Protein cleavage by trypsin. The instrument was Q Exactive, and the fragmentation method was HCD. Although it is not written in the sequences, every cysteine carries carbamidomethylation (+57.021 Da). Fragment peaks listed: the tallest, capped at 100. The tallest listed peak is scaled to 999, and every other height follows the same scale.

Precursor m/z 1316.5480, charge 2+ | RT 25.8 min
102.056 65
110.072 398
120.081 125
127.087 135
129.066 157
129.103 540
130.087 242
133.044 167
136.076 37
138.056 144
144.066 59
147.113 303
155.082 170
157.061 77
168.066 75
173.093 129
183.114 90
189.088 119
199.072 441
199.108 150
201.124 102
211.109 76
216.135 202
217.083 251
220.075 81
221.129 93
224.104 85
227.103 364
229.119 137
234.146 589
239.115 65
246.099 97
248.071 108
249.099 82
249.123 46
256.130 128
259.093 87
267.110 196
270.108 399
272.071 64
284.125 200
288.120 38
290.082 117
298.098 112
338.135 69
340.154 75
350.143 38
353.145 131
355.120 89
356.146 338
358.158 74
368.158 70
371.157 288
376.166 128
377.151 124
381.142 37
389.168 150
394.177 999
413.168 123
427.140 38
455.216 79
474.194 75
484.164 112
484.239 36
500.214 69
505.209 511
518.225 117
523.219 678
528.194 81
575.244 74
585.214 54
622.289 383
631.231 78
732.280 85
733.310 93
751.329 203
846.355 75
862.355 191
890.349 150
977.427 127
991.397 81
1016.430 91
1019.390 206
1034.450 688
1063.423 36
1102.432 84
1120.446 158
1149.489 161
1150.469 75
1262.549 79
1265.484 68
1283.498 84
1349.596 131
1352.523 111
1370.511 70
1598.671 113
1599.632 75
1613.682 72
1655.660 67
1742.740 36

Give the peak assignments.
ion	m/z
y(1) +K	147.113
y(2) +S	234.146
y(3) +C	394.177
y(4) +E	523.219
y(5) +V	622.289
y(6) +E	751.329
y(8) +PE	977.427
y(9) +G	1034.450
y(10) +D	1149.489
y(11) +L	1262.549
y(12) +S	1349.596
y(15) +ETY	1742.740
b(2) +DT	217.083
b(3) +A	288.120
b(4) +T	389.168
b(8)	890.349
b(9) +E	1019.390
b(10) +T	1120.446
b(11) +Y	1283.498
b(15)	1655.660
y(1)-H2O	129.103
y(1)-NH3	130.087
y(2)-H2O	216.135
y(3)-H2O	376.166
y(3)-NH3	377.151
y(4)-H2O	505.209
y(7)-H2O	862.355
y(9)-H2O	1016.430
b(2)-H2O	199.072
b(3)-H2O	270.108
b(4)-H2O	371.157
b(5)-H2O	518.225
b(6)-H2O	575.244
b(10)-H2O	1102.432
b(11)-H2O	1265.484
b(12)-H2O	1352.523
a(2)	189.088
a(9)	991.397
GP-CO internal	127.087
GP internal	155.082
TA internal	173.093
SL-H2O internal	183.114
PE-CO internal	199.108
SL internal	201.124
CS-CO internal	220.075
TF-CO internal	221.129
PE internal	227.103
LD internal	229.119
HE-CO internal	239.115
CS internal	248.071
HE-H2O internal	249.099
TF internal	249.123
EE internal	259.093
HE internal	267.110
EC-H2O internal	272.071
GPE internal	284.125
EC internal	290.082
CH internal	298.098
PEE-H2O internal	338.135
GCH internal	355.120
PEE internal	356.146
HET internal	368.158
GPEE internal	413.168
CHE internal	427.140
PEEV internal	455.216
GCHE internal	484.164
imm E	102.056
imm H	110.072
imm F	120.081
imm C(cam)	133.044
imm Y	136.076

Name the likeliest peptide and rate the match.
DTATFGCHETYSLDGPEEVECSK, 99%

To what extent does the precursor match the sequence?
By calculation the m/z is 1316.5443, which means an error of +2.8 ppm.

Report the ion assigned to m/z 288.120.
You are looking at b(3) at m/z 288.120, which corresponds to the first 3 residues (DTA), charge 1+.

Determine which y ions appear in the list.
y1, y2, y3, y4, y5, y6, y8, y9, y10, y11, y12 and y15.

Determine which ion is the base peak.
m/z 394.177 is due to y(3), that is, the last 3 residues (CSK), charge 1+.